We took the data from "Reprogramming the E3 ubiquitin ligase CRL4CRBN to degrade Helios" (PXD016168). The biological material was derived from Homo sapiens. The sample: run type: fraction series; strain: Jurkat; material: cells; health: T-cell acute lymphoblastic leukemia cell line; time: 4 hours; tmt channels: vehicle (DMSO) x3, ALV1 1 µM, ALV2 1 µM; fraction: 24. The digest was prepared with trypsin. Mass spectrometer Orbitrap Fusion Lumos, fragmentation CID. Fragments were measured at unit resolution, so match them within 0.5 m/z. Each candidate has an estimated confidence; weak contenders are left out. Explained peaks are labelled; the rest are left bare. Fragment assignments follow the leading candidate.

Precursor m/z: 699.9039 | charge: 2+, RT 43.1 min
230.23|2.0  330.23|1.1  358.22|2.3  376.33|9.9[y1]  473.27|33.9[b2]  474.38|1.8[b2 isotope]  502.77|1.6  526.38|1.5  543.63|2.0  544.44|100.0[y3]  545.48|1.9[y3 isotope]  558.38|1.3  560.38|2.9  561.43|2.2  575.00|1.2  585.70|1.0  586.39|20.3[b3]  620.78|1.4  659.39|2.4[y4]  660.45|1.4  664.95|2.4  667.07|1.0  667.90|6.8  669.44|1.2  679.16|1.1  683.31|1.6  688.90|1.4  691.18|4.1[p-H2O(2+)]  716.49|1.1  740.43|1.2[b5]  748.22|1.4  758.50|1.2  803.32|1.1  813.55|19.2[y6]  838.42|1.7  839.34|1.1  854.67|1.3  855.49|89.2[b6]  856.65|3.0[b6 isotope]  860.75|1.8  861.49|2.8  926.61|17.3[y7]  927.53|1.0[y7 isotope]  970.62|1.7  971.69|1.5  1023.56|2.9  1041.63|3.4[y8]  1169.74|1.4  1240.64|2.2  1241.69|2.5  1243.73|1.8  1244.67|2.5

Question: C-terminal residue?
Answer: Lysine, K.

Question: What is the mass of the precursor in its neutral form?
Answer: Take the m/z, subtract 1.00728, multiply what remains by 2, and you get 1397.793 Da.

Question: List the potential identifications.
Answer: [TMT6plex]-QDLPGDPAK[TMT6plex]
How sure: confident
Could also be: -

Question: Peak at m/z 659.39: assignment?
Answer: m/z 659.39, ion y4, the last 4 residues (DPAK), charge 1+.